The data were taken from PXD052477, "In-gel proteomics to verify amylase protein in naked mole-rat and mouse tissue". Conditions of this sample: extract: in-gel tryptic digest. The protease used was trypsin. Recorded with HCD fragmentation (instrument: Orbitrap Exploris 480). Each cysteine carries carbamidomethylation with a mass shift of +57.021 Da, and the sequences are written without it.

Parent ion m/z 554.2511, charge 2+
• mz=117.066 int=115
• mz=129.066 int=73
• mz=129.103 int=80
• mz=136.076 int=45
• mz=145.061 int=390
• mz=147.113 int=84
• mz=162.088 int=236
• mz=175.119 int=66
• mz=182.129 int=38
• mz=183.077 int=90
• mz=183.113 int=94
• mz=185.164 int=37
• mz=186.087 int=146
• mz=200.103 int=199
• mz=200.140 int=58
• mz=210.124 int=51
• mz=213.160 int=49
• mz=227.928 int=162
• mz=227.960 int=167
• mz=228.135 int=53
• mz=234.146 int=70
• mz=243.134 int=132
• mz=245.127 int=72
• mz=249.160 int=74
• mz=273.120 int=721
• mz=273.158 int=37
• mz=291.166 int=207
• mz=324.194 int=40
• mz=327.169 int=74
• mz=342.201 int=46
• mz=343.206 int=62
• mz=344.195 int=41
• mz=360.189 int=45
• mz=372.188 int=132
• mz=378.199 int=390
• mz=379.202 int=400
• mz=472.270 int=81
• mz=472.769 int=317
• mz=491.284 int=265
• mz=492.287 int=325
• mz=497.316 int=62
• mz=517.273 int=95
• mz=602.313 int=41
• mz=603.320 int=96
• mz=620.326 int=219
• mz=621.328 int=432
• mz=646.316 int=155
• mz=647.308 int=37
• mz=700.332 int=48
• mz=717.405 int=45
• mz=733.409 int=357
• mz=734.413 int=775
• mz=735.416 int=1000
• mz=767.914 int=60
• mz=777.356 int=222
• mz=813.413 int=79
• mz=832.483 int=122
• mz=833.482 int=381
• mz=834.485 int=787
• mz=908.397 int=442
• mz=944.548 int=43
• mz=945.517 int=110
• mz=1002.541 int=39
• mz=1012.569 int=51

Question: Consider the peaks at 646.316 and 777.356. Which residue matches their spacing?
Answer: The separation is 131.040, consistent with methionine (M) at residue mass 131.040.

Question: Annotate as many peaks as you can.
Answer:
  175.119 y1 +R
  517.273 y4 +LND
  646.316 y5 +E
  777.356 y6 +M
  908.397 y7 +M
  200.103 b2 +AQ
  273.120 y2-NH3
  183.077 b2-NH3

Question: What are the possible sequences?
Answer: AQMMELNDR, very high
Likely co-fragmented peptide: SGQVLEISGSK (2+), giving b2 145.061, y1 147.113, y2 234.146, y3 291.166, b4 372.188, y4 378.199, y5 491.284, y6 620.326, y7 733.409, y8 832.483